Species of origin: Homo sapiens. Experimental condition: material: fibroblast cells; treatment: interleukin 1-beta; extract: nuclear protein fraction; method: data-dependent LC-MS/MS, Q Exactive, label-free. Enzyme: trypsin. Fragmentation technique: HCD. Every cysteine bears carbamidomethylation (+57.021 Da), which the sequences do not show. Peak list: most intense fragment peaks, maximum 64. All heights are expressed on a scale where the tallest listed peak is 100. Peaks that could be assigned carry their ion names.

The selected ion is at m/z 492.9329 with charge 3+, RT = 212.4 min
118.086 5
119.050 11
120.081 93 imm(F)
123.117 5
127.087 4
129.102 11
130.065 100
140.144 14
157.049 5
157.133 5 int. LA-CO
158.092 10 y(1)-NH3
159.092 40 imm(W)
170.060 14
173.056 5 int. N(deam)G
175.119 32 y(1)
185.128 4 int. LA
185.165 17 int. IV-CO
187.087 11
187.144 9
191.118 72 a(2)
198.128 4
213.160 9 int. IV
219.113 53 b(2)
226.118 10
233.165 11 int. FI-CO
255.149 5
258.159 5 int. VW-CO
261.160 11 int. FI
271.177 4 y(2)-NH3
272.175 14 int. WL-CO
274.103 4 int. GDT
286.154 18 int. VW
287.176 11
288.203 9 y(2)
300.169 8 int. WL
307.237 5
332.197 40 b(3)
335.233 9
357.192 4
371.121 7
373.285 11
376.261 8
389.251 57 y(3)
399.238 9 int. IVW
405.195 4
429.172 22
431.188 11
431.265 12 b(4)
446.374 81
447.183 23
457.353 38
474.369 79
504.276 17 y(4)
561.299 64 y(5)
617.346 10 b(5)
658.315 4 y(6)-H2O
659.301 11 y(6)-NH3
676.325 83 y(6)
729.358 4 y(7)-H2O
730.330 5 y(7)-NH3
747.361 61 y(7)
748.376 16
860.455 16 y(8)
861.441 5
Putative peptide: AFIVWLAN(deam)GDTLR
Certainty: 0.99
Mods: deamidation on N8; Formula: C69H105N17O19; Calculated monoisotopic mass: 1475.7773 Da; Mass error: -0.3 ppm; Explained intensity: 60%; Bonds covered: 11 of 12; Source protein: Transducin beta-like protein 2 (TBL2, Q9Y4P3); Position in protein: 150-162; Taxon: Homo sapiens; Observed mass: 1475.777 Da